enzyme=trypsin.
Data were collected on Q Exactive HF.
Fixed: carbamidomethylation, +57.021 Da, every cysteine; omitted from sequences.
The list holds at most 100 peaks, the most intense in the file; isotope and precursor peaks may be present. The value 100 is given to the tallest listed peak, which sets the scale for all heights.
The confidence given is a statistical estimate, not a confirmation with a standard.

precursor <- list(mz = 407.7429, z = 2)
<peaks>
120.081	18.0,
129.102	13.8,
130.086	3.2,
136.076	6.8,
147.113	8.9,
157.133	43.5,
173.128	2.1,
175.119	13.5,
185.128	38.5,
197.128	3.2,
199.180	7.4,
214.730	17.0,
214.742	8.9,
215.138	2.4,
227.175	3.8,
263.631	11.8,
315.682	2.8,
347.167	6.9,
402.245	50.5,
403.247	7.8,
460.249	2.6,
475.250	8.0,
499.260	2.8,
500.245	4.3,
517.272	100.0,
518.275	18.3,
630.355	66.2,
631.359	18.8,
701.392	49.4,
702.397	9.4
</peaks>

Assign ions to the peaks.
175.119: y1 +R | 402.245: y4 +GLG | 517.272: y5 +N[Deamidated] | 630.355: y6 +I | 315.682: y6 2+ | 701.392: y7 +A | 185.128: b2 +IA | 500.245: y5-NH3 | 157.133: a2 | 403.247: y4 isotope | 518.275: y5 isotope | 631.359: y6 isotope | 702.397: y7 isotope

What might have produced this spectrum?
{"IAIN[Deamidated]GLGR": "99%"}

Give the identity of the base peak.
The peak at m/z 517.272 belongs to y5, i.e. the last 5 residues (NGLGR), charge 1+.

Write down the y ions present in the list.
y1, y4, y5, y6 and y7.